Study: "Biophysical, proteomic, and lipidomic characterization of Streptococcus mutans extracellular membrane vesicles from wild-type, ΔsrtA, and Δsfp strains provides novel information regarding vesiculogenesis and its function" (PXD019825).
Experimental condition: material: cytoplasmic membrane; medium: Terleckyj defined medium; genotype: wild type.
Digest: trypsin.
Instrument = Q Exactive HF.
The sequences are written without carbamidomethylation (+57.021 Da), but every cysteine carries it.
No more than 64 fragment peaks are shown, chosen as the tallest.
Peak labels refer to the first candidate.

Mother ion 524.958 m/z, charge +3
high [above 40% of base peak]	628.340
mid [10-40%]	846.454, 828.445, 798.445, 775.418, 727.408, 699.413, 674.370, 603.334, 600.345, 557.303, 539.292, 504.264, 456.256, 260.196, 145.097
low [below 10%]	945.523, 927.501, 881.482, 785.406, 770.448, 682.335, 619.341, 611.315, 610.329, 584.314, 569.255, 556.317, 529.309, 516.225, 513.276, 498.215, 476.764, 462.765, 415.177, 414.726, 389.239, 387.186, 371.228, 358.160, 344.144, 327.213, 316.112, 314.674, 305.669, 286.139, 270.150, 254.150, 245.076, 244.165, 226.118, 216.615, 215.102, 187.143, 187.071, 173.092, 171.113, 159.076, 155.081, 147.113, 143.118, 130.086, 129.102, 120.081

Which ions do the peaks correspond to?
147.11 [y1 +K]; 260.20 [y2 +L]; 389.24 [y3 +E]; 504.26 [y4 +D]; 603.33 [y5 +V]; 674.37 [y6 +A]; 775.42 [y7 +T]; 846.45 [y8 +A]; 945.52 [y9 +V]; 327.21 [b3 +RGI]; 456.26 [b4 +E]; 557.30 [b5 +T]; 628.34 [b6 +A]; 314.67 [b6++]; 727.41 [b7 +V]; 798.45 [b8 +A]; 129.10 [y1-H2O]; 130.09 [y1-NH3]; 371.23 [y3-H2O]; 828.45 [y8-H2O]; 414.73 [y8-H2O++]; 539.29 [b5-H2O]; 270.15 [b5-H2O++]; 610.33 [b6-H2O]; 611.32 [b6-NH3]; 305.67 [b6-H2O++]; 881.48 [b9-H2O]; 476.76 [b10-H2O++]; 529.31 [a5]; 600.35 [a6]; 699.41 [a7]; 770.45 [a8]; 143.12 [int GI-CO]; 145.10 [int TA-CO]; 155.08 [int TA-H2O]; 171.11 [int GI]; 173.09 [int TA]; 215.10 [int VD]; 245.08 [int DE]; 286.14 [int AVD]; 344.14 [int VDE]; 358.16 [int DEL]; 387.19 [int TAVD]

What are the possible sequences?
RGIETAVATAVDELK
P(correct): 99%
Other candidates: none close

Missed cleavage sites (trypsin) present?
Missed cleavage count: 1; located after R1.

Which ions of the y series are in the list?
y1, y2, y3, y4, y5, y6, y7, y8 and y9.

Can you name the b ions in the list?
b3, b4, b5, b6, b7 and b8.